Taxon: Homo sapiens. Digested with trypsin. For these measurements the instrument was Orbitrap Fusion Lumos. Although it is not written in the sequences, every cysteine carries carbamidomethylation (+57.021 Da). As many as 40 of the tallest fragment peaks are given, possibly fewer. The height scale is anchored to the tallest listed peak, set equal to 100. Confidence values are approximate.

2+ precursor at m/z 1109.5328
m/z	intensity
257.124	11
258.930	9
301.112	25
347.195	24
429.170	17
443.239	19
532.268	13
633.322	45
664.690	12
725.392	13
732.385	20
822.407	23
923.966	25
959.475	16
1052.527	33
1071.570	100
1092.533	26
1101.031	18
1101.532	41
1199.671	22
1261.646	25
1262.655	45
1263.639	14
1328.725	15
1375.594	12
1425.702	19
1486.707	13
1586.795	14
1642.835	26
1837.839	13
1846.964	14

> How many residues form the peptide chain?
The peptide is 21 residues long.

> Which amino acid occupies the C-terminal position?
It is lysine (K).

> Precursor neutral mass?
2217.051 Da, which is the difference m/z − 1.00728 multiplied by 2.

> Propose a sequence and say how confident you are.
DGQAGFGEQEKPLEVTGQAEK [near certain, 99%]

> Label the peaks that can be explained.
347.195 y3+ | 532.268 y5+ | 633.322 y6+ | 732.385 y7+ | 1071.570 y10+ | 1199.671 y11+ | 1328.725 y12+ | 1642.835 y15+ | 923.966 y17++ | 959.475 y18++ | 301.112 b3+ | 429.170 b5+ | 1486.707 b14+ | 1101.031 precursor-NH3++ | 257.124 internal-GQA | 1101.532 precursor-NH3++ M+1

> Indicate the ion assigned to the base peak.
m/z 1071.570 represents y10+, namely the last 10 residues (PLEVTGQAEK), charge 1+.

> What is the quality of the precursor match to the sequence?
Error in ppm: -1.8 (calculated m/z 1109.5348).

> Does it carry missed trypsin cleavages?
Count: 0.